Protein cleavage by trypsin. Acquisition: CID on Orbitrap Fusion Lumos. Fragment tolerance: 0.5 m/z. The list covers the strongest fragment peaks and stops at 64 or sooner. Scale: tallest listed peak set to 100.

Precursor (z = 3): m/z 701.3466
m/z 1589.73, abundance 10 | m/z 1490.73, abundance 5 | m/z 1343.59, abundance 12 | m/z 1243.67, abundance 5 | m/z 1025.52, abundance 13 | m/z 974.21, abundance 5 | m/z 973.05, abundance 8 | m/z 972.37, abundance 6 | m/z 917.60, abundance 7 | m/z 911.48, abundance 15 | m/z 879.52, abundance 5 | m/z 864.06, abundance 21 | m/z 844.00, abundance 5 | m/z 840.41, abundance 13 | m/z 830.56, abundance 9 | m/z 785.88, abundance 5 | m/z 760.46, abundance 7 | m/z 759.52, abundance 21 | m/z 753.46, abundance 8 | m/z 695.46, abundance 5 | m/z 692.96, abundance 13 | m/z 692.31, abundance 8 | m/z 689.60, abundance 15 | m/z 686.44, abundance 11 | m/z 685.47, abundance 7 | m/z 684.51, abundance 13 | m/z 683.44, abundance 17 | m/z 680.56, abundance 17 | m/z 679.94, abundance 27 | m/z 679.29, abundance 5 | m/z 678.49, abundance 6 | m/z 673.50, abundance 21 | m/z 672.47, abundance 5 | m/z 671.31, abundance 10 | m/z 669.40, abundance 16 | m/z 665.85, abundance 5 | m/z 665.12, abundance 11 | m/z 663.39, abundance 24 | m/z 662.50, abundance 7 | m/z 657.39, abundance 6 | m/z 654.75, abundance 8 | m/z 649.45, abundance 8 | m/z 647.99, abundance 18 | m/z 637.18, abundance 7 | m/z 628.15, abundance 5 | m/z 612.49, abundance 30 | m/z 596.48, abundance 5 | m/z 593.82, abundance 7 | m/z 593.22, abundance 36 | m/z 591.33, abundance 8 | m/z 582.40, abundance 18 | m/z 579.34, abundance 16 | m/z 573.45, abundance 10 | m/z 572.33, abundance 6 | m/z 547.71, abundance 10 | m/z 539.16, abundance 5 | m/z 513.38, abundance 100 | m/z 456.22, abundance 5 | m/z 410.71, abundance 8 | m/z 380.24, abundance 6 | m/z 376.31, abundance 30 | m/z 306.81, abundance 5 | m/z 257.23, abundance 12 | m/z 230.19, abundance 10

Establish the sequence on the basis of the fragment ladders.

A precursor at m/z 701.3466 with charge 3+ means a neutral mass of 2101.018 Da.

y-ion ladder, read starting at the C-terminus, from H2O plus a proton (19.018):
y1 376.31: +357.29 = K(+229.16)
y2 513.38: +137.07 = H
y3 612.49: +99.11 = V
y4 759.52: +147.03 = F
y5 830.56: +71.04 = A
y6 917.60: +87.04 = S
MH+ minus the last y ion: 1184.43 = a gap of unknown composition

b ladder as read from the N-terminus, with a proton (1.007) as the base:
b ion 579.34: +578.33 = a gap that could be W + Y, after taking off the terminal +229.16
b ion 840.41: +261.07 = a gap that could be C(+57.02) + T, or F + N, or M(+15.99) + N
b ion 911.48: +71.07 = A
b ion 1025.52: +114.04 = N
b ion 1343.59: +318.07 = a gap of unknown composition
b ion 1490.73: +147.14 = F
b ion 1589.73: +99.00 = V
From the final b ion to the full peptide (MH+, water subtracted): 494.28 = a gap that could be H + K(+229.16)

The complement of y 917.60 lies 159.91 from b 1025.52: C(+57.02)

These singly charged ions give only part of the sequence: {578.33}{261.07}ANC[+57.0215]SAFVHK[+229.1629].

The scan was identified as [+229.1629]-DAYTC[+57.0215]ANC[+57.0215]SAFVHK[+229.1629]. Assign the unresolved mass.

Gap 578.33 -> [+229.1629]-DAY (578.290)
Gap 261.07 -> TC[+57.0215] (261.078)
Total: 2101.013 Da calculated, 2101.018 Da from the precursor.

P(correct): 0.99
Peak identities: 513.38 is y2 | 593.22 is b8²⁺ | 376.31 is y1 | 612.49 is y3 | 663.39 is b10-H2O²⁺ or b4-NH3 | 864.06 is b13²⁺ | 759.52 is y4 | 579.34 is b3 | 911.48 is b6 | 1025.52 is b7 | 840.41 is b5 | 257.23 is y2²⁺ | 1343.59 is b10 | 1589.73 is b12 | 830.56 is y5 | 753.46 is y11-H2O²⁺ | 917.60 is y6 | 760.46 is y4+i | 380.24 is y4²⁺ | 879.52 is y13²⁺ | 456.22 is b6²⁺ | 306.81 is y3²⁺ | 1490.73 is b11 | 844.00 is y12²⁺ | 596.48 is y8²⁺ | 695.46 is p-H2O³⁺